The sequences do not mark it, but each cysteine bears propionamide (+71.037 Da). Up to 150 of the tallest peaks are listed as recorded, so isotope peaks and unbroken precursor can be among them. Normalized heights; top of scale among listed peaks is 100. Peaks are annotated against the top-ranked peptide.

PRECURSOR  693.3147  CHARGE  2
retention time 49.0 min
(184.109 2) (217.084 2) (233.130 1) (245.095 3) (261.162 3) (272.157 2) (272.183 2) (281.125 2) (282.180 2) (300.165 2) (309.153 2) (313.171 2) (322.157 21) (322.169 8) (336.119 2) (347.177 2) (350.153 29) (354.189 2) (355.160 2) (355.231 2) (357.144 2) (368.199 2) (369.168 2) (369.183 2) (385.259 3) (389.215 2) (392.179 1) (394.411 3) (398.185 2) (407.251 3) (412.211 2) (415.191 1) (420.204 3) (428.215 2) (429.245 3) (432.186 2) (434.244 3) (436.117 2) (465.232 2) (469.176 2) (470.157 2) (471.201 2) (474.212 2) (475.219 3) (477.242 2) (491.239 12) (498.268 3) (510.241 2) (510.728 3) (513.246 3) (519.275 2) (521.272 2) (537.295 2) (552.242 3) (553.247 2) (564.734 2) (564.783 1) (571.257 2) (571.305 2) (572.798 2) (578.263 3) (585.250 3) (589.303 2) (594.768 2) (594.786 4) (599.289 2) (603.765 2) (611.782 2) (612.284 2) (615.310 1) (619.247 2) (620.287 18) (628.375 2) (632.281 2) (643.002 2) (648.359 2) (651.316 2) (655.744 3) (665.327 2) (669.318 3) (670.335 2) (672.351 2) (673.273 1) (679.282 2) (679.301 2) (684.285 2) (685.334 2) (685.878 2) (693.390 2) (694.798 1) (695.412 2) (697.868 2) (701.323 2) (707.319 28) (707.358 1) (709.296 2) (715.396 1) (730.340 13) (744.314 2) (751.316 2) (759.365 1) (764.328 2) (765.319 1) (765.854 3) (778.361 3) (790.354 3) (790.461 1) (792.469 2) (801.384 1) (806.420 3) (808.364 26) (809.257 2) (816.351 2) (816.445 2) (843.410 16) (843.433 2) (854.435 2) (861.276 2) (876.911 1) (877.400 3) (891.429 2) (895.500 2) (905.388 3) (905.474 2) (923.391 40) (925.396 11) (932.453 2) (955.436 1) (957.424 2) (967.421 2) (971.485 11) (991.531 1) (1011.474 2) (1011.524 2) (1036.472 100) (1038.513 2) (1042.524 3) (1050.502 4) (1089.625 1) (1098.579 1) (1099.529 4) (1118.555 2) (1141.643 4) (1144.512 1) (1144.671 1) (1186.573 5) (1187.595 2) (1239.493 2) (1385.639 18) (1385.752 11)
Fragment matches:
m/z 420.204: y3 +CAR
m/z 491.239: y4 +A
m/z 620.287: y5 +E
m/z 707.319: y6 +S
m/z 808.364: y7 +T
m/z 923.391: y8 +D
m/z 1036.472: y9 +L
m/z 611.782: y10(2+) +W
m/z 350.153: b2 +YW
m/z 578.263: b4 +LD
m/z 679.301: b5 +T
m/z 474.212: y4-NH3
m/z 790.354: y7-H2O
m/z 905.388: y8-H2O
m/z 322.157: a2
m/z 651.316: a5
m/z 217.084: int(DT)
m/z 612.284: y10(2+) 13C
Peptide: YWLDTSEACAR, probability 99%
Modifications: only the fixed ones; Chemical formula: C60H88N16O20S; Mass error: +4.8 ppm; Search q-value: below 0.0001; Protein match: Nuclear receptor-binding protein 2 (NRBP2, Q9NSY0); Position in protein: 108-118; Species: Homo sapiens; Stretches of unproven order: C9-R11

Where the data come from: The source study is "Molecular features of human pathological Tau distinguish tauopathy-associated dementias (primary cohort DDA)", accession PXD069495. Sample origin: Homo sapiens. Conditions of this sample: material: cerebral cortex; clinical group: chronic traumatic encephalopathy; extract: sarkosyl-insoluble fraction. Protease: trypsin. The peptides were measured on timsTOF Pro.